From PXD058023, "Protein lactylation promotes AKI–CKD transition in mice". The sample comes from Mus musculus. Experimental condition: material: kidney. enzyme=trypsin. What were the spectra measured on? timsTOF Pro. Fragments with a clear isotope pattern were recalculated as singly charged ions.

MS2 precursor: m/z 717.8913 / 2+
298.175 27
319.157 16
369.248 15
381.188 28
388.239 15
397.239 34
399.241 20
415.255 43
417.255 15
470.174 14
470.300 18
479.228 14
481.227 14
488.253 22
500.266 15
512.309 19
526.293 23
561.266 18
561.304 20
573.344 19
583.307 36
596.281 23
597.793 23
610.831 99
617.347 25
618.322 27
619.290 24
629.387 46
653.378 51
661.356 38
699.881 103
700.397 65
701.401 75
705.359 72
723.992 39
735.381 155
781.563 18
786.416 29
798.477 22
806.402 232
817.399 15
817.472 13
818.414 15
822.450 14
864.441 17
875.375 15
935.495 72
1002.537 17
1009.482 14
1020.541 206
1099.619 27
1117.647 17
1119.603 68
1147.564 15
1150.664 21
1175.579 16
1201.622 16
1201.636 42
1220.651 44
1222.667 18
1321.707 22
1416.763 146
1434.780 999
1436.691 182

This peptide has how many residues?
Number of residues: 12.

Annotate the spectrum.
mz,ion
319.157,y3
618.322,y5
705.359,y6
806.402,y7
1020.541,y8
1119.603,y9
1220.651,y10
610.831,y10²⁺
1321.707,y11
661.356,y11²⁺
415.255,b4
629.387,b5
817.472,b7
1002.537,y8-H2O
298.175,b3-H2O
397.239,b4-H2O
1099.619,b9-NH3
1434.780,precursor
488.253,int. TSWL

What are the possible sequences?
ITTVK(hib)TSWLDGK
Confidence in the match: 0.90
Could also be: none found

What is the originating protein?
Peptidyl-prolyl cis-trans isomerase B (Ppib, P24369), residues 154 to 165.

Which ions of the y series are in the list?
y3, y5, y6, y7, y8, y9, y10 and y11.

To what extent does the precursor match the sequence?
The expected m/z is 717.8956, making the error -6.0 ppm.